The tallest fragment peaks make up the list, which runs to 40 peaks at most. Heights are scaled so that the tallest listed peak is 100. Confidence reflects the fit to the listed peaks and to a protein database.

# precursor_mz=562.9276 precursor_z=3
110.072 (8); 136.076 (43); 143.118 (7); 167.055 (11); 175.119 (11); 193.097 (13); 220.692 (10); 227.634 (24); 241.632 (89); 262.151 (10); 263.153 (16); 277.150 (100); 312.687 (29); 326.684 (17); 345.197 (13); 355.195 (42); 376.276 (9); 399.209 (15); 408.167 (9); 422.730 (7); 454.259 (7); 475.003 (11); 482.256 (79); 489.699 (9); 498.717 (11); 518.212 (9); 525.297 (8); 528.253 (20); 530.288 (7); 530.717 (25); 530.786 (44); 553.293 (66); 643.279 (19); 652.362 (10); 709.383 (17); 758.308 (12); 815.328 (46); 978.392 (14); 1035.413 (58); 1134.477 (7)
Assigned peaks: 175.12 = y1, 262.15 = y2, 399.21 = y3, 528.25 = y4, 643.28 = y5, 758.31 = y6, 815.33 = y7, 408.17 = y7^2+, 978.39 = y8, 489.70 = y8^2+, 1035.41 = y9, 518.21 = y9^2+, 1134.48 = y10, 345.20 = b1, 482.26 = b2, 241.63 = b2^2+, 553.29 = b3, 277.15 = b3^2+, 652.36 = b4, 326.68 = b4^2+, 709.38 = b5, 355.20 = b5^2+, 454.26 = a2, 525.30 = a3, 110.07 = imm(H), 136.08 = imm(Y)
ID: [TMT6plex]-DHAVGYGDDEHSR (confidence 99%)
Formula: C67[13C]4H104N21[15N]O26
Calculated mass: 1685.7597 Da
Bonds covered: 12 of 12
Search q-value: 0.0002
Protein's organism: Oceanidesulfovibrio marinus
Measured neutral mass: 1685.761 Da
Order not fixed by the main ion series: none

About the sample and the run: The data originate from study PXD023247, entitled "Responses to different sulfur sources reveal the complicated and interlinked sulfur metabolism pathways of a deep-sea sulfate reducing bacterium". This one is from Oceanidesulfovibrio marinus. The sample: run type: fraction series; strain: CS1; material: cells. The protein sample was treated with trypsin for digestion. MS/MS on Q Exactive Plus, fragmentation by HCD.